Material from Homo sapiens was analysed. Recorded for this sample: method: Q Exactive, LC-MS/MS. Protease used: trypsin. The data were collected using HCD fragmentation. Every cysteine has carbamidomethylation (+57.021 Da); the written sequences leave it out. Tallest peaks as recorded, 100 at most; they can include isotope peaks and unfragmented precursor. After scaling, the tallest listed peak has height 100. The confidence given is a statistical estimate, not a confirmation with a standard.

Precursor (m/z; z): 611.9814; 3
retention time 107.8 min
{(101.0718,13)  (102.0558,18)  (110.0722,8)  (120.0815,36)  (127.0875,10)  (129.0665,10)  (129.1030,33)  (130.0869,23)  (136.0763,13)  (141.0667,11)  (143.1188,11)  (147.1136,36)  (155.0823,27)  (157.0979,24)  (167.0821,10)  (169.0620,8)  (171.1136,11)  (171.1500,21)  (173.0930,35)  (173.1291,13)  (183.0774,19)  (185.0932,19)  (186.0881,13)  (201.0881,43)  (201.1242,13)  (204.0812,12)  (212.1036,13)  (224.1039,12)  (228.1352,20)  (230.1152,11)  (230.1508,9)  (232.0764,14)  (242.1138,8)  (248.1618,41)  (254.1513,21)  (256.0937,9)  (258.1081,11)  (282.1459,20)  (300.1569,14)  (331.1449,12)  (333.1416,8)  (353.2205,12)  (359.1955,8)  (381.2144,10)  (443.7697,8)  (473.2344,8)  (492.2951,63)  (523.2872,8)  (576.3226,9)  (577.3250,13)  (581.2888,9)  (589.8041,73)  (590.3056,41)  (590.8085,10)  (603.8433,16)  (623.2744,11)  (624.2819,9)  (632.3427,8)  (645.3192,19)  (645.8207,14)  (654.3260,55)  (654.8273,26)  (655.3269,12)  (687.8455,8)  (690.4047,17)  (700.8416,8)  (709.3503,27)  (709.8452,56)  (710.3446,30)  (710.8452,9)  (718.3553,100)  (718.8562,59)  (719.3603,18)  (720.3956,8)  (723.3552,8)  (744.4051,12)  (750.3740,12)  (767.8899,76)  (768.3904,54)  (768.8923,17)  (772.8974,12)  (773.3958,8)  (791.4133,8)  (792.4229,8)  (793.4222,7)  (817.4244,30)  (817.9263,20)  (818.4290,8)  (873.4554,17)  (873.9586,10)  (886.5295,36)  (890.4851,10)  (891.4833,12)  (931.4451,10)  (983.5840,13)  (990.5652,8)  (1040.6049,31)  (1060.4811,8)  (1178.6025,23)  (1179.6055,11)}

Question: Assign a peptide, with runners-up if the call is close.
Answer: EAVVQEPERSWFQTK, probability 99%

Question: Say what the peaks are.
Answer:
y1 +K	147.1136
y2 +T	248.1618
y4 +FQ	523.2872
y9	1178.6025
y9^2	589.8041
y10^2 +E	654.3260
y11^2 +Q	718.3553
y12^2 +V	767.8899
y13^2 +V	817.4244
b2 +EA	201.0881
b3 +V	300.1569
y1-H2O	129.1030
y1-NH3	130.0869
y2-H2O	230.1508
y3-NH3	359.1955
y9-NH3^2	581.2888
y10-H2O^2	645.3192
y11-H2O^2	709.3503
y11-NH3^2	709.8452
b2-H2O	183.0774
b3-H2O	282.1459
b4-H2O	381.2144
a1	102.0558
a2	173.0930
int AV-CO	143.1188
int AV	171.1136
int QT-H2O	212.1036
int VQ	228.1352
int QT	230.1152
int QE	258.1081
immonium Q	101.0718
immonium F	120.0815
y9^2 M+1	590.3056
y9^2 M+2	590.8085
y10-H2O^2 M+1	645.8207
y10^2 M+1	654.8273
y10^2 M+2	655.3269
y11-NH3^2 M+1	710.3446
y11-NH3^2 M+2	710.8452
y11^2 M+1	718.8562
y11^2 M+2	719.3603
y12^2 M+1	768.3904
y12^2 M+2	768.8923
y13^2 M+1	817.9263
y13^2 M+2	818.4290
y9 M+1	1179.6055

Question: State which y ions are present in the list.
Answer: y1, y2, y4, y9, y10, y11, y12 and y13.

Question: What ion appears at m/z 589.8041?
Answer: It is y9^2 at m/z 589.8041: the last 9 residues (PERSWFQTK), charge 2+.

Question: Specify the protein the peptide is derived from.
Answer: Probable ATP-dependent RNA helicase DDX27 (DDX27, Q96GQ7), residues 611 to 625.

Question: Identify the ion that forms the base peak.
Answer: m/z 718.3553: y11^2, the last 11 residues (QEPERSWFQTK), charge 2+.